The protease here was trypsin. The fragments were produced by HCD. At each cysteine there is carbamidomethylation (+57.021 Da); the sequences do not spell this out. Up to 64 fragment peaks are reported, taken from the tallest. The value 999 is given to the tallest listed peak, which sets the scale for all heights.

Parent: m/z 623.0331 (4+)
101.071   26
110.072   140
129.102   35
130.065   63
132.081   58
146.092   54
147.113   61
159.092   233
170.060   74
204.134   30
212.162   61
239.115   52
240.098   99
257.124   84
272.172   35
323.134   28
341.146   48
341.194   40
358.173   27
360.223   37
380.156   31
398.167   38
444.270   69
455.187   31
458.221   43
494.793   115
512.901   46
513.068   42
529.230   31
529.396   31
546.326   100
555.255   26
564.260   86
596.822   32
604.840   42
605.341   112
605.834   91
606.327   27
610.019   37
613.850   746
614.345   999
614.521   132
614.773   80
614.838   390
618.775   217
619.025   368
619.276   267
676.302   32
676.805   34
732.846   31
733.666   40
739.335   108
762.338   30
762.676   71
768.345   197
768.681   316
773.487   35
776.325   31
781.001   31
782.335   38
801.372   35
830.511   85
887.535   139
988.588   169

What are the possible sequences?
1. WSGQEHYHLSHPDHYHHHGK - firm, 99%

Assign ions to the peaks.
- 147.113: y1
- 204.134: y2
- 341.194: y3
- 458.221: y7++
- 564.260: y9++
- 676.302: y11++
- 732.846: y12++
- 801.372: y13++
- 739.335: y18+++
- 768.345: y19+++
- 129.102: y1-H2O
- 555.255: y9-H2O++
- 618.775: parent-NH3++++
- 101.071: Q immonium
- 110.072: H immonium
- 159.092: W immonium
- 619.025: parent-NH3++++ M+1
- 619.276: parent-NH3++++ M+2
- 676.805: y11++ M+1
- 768.681: y19+++ M+1

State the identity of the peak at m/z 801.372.
What appears at m/z 801.372 is y13++, namely the last 13 residues (HLSHPDHYHHHGK), charge 2+.